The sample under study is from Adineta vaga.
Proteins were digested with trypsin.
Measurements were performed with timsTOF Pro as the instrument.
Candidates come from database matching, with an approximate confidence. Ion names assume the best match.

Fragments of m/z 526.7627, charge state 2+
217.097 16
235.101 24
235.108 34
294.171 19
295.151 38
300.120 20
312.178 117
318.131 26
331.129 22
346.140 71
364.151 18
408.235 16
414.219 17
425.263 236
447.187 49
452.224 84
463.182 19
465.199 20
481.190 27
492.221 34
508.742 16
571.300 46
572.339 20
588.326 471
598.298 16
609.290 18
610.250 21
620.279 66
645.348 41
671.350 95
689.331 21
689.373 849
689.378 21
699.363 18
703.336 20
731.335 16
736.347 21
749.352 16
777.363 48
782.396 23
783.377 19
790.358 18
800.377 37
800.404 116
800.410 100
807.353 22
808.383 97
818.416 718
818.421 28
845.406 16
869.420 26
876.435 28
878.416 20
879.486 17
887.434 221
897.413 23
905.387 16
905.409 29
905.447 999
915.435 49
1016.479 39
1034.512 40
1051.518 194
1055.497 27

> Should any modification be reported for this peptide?
No, nothing to report.

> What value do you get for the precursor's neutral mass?
The neutral mass is 1051.511 Da, from (m/z − 1.00728) × 2.

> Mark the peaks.
312.178 = y2+ +HR, 425.263 = y3+ +L, 588.326 = y4+ +Y, 689.373 = y5+ +T, 818.416 = y6+ +E, 905.447 = y7+ +S, 235.108 = b2+ +FS, 364.151 = b3+ +E, 465.199 = b4+ +T, 295.151 = y2-NH3+, 408.235 = y3-NH3+, 571.300 = y4-NH3+, 800.404 = y6-H2O+, 887.434 = y7-H2O+, 217.097 = b2-H2O+, 346.140 = b3-H2O+, 447.187 = b4-H2O+, 610.250 = b5-H2O+, 300.120 = int. SET-H2O, 318.131 = int. SET, 481.190 = int. SETY

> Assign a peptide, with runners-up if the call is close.
FSETYLHR - 0.99